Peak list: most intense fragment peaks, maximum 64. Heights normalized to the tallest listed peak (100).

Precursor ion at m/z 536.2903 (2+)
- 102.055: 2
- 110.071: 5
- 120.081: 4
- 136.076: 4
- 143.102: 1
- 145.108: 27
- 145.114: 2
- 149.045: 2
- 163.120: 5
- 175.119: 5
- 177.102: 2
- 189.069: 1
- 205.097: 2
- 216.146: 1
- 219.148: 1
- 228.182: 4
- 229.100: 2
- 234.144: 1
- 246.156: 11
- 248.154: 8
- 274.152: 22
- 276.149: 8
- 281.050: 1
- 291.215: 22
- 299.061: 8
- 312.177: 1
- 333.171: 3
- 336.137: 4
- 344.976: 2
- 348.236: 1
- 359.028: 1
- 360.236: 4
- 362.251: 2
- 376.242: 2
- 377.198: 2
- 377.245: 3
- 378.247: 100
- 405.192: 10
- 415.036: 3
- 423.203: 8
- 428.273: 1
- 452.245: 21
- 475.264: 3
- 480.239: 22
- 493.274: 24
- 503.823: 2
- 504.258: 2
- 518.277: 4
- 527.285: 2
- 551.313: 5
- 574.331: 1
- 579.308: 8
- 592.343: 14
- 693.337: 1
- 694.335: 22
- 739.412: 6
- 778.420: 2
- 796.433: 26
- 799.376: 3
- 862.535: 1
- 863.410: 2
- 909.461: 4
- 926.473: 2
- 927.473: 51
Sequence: [iTRAQ4plex]-MGFVDSK[iTRAQ4plex] - very strong, 99%
Modifications: an iTRAQ 4-plex tag on the N-terminus and an iTRAQ 4-plex tag on K7; Theoretical neutral mass: 1070.5674 Da; Precursor mass error: -1.3 ppm; Backbone bonds with an ion: 6 of 6; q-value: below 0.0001; Source protein: Dipeptidyl peptidase 4 (Dpp4, P28843); Location: 610-616; Species: Mus musculus
Fragment assignments:
* 120.081 = F immonium
* 145.108 = intact tag
* 177.102 = int GF-28
* 205.097 = int GF
* 248.154 = a1
* 276.149 = b1
* 291.215 = y1
* 333.171 = b2
* 360.236 = y2-18
* 378.247 = y2
* 452.245 = a3
* 475.264 = y3-18
* 480.239 = b3
* 493.274 = y3
* 527.285 = precursor-18^2
* 551.313 = a4
* 574.331 = y4-18
* 579.308 = b4
* 592.343 = y4
* 694.335 = b5
* 739.412 = y5
* 778.420 = y6-18
* 796.433 = y6

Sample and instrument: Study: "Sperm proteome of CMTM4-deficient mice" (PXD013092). Sample from Mus musculus. The sample: material: sperm; itraq mix: Cmtm4 knockout and wild type. Proteins were cut into peptides with trypsin. Tandem mass spectra were obtained on Q Exactive.